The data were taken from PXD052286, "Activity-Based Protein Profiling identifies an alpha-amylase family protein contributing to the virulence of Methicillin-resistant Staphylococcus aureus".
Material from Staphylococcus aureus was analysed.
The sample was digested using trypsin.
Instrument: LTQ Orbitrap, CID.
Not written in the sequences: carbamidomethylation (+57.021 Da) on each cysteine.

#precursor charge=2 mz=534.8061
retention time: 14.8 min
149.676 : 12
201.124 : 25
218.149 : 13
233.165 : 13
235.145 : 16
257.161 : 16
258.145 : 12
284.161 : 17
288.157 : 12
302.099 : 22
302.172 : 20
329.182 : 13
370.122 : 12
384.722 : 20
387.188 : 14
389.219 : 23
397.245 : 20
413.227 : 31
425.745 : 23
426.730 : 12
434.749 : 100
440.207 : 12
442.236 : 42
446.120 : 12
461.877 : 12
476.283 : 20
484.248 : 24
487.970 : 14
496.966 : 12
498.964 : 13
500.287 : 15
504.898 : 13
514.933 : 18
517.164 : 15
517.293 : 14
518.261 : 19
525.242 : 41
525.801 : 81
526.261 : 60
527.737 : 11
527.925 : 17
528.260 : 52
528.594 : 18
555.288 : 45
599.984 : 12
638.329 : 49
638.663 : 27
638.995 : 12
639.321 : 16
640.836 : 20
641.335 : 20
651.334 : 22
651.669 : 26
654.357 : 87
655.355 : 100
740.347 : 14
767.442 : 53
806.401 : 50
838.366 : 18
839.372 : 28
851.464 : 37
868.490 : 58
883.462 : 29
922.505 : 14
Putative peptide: SLTIVAHEAK
Match probability: 0.99
Other candidates: none
Modifications: none
Error: +0.1 ppm
Share of listed intensity explained: 37%
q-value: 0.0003
Measured neutral mass: 1067.598 Da
Peptide ends: one end was not made by the enzyme
Order not fixed by the main ion series: S1-L2, H7-E8
Labelled peaks:
| m/z | ion |
|---|---|
| 201.124 | b2 |
| 218.149 | y2 |
| 284.161 | b3-H2O |
| 302.172 | b3 |
| 329.182 | y3-H2O |
| 397.245 | b4-H2O |
| 425.745 | y8-H2O++ |
| 434.749 | y8++ |
| 484.248 | y4 |
| 525.801 | precursor-H2O++ |
| 555.288 | y5 |
| 654.357 | y6 |
| 767.442 | y7 |
| 851.464 | b8 |
| 868.490 | y8 |
| 922.505 | b9 |